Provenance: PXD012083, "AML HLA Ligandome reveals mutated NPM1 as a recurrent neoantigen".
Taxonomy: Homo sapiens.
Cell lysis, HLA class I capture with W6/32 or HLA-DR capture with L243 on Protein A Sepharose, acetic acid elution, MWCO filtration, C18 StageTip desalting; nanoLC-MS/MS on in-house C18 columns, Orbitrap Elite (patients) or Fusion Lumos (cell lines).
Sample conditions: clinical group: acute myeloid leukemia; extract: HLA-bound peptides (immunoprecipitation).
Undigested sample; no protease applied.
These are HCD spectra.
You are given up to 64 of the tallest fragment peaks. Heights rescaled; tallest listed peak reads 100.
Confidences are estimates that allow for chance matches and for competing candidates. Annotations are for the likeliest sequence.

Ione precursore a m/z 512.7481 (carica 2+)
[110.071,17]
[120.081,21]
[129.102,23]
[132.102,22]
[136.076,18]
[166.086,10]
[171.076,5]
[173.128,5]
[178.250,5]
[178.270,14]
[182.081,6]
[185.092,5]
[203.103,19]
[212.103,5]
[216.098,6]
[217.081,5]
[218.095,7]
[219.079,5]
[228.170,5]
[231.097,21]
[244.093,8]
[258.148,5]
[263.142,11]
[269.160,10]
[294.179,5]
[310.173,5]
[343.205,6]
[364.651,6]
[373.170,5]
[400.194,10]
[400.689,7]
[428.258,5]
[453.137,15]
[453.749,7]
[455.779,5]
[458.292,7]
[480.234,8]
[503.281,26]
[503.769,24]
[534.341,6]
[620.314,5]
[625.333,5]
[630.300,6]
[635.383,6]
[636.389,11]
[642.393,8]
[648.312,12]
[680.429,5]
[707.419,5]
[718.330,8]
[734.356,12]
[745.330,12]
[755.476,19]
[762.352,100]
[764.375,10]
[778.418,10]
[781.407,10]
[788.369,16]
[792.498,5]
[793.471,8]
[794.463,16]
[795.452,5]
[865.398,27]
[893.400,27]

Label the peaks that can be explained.
b6 762.35 | a7 865.40 | b7 893.40 | y1 132.10 | imm F 120.08 | b5 648.31 | b6-17 745.33 | a6 734.36 | y2 263.14 | y6-17 764.38 | y6 781.41 | b3 400.19 | b2 244.09 | b5-18 630.30 | a2 216.10 | a5 620.31 | b6-17^2+ 373.17

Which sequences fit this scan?
NERFTNML
Probability: 98%

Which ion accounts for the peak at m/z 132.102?
What appears at m/z 132.102 is y1, namely the last residue (L), charge 1+.

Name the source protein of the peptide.
Chromatin target of PRMT1 protein (CHTOP, Q9Y3Y2), residues 20 to 27.